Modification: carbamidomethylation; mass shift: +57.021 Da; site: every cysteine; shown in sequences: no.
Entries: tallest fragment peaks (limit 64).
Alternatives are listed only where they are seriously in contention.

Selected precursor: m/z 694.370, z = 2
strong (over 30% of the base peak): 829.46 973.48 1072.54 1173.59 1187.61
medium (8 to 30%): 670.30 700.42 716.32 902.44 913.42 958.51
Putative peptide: TLTNEETLEIPK
Estimated confidence: very high, 99%
Mods: none | Molecular formula: C60H102N14O23 | Share of listed intensity explained: 74% | Backbone bonds with an ion: 6 of 11 | Neutral mass: 1386.725 Da
Assignments: 700.42 y6, 829.46 y7 +E, 958.51 y8 +E, 1072.54 y9 +N, 1173.59 y10 +T, 902.44 b8, 670.30 b6-H2O

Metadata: Species: Arabidopsis thaliana. Digestion was done with trypsin. What were the spectra measured on? Q Exactive.